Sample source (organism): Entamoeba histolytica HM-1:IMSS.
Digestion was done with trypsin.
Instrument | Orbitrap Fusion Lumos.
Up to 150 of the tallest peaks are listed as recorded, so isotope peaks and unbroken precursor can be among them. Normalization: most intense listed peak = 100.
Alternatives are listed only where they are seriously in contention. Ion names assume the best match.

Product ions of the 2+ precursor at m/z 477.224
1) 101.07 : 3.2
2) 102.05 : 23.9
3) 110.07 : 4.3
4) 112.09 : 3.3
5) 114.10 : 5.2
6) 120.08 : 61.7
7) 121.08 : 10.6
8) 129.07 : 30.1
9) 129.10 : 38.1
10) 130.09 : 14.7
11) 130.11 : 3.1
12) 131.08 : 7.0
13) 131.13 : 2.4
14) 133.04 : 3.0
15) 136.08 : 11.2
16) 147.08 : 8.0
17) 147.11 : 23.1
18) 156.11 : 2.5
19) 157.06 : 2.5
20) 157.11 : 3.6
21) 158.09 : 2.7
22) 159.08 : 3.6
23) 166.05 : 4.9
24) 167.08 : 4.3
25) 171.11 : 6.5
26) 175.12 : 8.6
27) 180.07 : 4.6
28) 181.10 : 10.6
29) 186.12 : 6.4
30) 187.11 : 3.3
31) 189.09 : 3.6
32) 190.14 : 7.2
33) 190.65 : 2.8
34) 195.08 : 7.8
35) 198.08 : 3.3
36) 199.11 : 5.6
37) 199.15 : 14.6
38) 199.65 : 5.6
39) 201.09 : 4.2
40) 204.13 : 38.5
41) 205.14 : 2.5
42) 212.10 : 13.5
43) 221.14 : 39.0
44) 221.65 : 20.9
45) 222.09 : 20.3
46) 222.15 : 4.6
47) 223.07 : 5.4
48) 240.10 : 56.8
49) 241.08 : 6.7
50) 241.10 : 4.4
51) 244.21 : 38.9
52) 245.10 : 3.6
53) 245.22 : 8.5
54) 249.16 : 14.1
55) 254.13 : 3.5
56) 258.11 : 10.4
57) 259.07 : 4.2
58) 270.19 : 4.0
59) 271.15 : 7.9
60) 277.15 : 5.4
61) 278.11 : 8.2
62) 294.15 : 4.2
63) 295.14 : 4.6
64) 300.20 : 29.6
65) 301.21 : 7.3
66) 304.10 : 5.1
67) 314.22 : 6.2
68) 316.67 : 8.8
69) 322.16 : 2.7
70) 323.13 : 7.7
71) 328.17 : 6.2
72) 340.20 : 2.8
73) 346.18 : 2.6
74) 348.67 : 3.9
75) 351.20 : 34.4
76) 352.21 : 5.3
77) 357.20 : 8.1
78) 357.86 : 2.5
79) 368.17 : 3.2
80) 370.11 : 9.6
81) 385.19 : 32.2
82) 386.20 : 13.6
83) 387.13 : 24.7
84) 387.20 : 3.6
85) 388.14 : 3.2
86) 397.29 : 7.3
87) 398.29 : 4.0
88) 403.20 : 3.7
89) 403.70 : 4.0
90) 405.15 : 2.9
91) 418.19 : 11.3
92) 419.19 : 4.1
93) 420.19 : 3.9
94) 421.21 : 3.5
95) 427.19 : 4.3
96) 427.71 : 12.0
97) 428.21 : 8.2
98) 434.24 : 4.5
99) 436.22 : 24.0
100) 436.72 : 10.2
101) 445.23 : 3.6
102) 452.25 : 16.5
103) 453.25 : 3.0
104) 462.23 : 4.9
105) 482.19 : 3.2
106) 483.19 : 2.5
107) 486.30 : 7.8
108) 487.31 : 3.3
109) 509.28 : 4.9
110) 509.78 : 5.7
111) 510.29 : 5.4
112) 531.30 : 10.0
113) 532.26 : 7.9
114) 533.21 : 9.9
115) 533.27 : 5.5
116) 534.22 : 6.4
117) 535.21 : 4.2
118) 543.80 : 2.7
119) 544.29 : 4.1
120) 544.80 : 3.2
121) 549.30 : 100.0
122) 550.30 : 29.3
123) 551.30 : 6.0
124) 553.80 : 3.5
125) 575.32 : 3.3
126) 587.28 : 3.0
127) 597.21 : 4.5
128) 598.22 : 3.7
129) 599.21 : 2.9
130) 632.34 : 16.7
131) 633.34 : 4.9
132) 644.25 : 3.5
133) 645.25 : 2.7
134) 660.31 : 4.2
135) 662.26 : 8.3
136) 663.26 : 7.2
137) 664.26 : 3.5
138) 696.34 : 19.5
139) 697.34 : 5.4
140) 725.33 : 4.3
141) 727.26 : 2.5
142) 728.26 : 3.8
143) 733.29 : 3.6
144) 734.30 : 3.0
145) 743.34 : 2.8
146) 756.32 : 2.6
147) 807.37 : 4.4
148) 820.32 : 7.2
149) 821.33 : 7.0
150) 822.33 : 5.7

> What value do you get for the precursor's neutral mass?
Neutral mass = 2 × (m/z − 1.00728) = 952.433 Da.

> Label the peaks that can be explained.
y1 +K at 147.11, y2 +G at 204.13, y3 +F at 351.20, y4 +T at 452.25, y5 +P at 549.30, y6 +M(ox) at 696.34, y6++ at 348.67, b2 +EQ at 258.11, b3 +M(ox) at 405.15, y1-H2O at 129.10, y1-NH3 at 130.09, y2-H2O at 186.12, y2-NH3 at 187.11, y4-H2O at 434.24, y5-H2O at 531.30, y6-CH4SO at 632.34, y6-CH4SO++ at 316.67, y7-NH3 at 807.37, y7-H2O++ at 403.70, b2-H2O at 240.10, b2-NH3 at 241.08, b3-H2O at 387.13, b6-NH3 at 733.29, a1 at 102.05, p-CH4SO++ at 445.23, PT-CO internal at 171.11, PT-H2O internal at 181.10, PT internal at 199.11, M(ox)P internal at 245.10, PTF-H2O internal at 328.17, PTF internal at 346.18, PTFG internal at 403.20, Imm-Q at 101.07, Imm-F at 120.08, Imm-F M+1 at 121.08, y1-H2O M+1 at 130.11, y2 M+1 at 205.14, b2-H2O M+1 at 241.10, y3 M+1 at 352.21, b3-H2O M+1 at 388.14, y4 M+1 at 453.25, y5 M+1 at 550.30, y6-CH4SO M+1 at 633.34, y6 M+1 at 697.34, b6-NH3 M+1 at 734.30

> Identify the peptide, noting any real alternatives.
EQM(ox)PTFGK
Conf.: 0.99
Close rivals: -

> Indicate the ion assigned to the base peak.
The identity of the m/z 549.30 peak is y5: the last 5 residues (PTFGK), charge 1+.

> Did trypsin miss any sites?
It has none.